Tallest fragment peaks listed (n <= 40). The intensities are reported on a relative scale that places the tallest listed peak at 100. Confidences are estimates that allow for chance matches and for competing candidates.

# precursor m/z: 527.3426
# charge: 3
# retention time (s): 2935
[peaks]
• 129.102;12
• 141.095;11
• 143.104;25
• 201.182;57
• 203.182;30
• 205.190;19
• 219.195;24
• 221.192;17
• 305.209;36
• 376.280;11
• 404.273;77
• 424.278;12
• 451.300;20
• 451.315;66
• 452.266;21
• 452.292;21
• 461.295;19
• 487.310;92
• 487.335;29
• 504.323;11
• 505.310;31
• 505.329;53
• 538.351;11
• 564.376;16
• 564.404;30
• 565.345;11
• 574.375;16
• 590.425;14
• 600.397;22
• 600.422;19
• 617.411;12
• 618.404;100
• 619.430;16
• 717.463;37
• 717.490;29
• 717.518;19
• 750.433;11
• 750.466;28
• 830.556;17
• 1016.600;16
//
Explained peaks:
618.40  b3
487.31  b2-H2O
404.27  b1
451.32  y1
505.33  b2
305.21  tag ion
564.40  y2
717.49  b4
750.47  y4
600.40  b3-H2O
830.56  b5
1016.60  b7
590.43  a3
376.28  a1
538.35  y7++
Hits: {"[iTRAQ8plex]-VTLVLGEIK[iTRAQ8plex]": "99%"}
Precursor mass error: -7.0 ppm | Intensity explained: 54% | Protein match: Chromosome partition protein Smc (smc, A0A097QW45)

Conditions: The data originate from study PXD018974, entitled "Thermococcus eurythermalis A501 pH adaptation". Species of origin: Thermococcus eurythermalis. The sample: strain: A501; material: cells; medium: Thermococcales rich medium; time: mid-exponential phase; mixed conditions: pH 4, pH 7 (control), pH 9; genome: CP008887-CP008888. Enzyme: trypsin. Measured on TripleTOF 5600.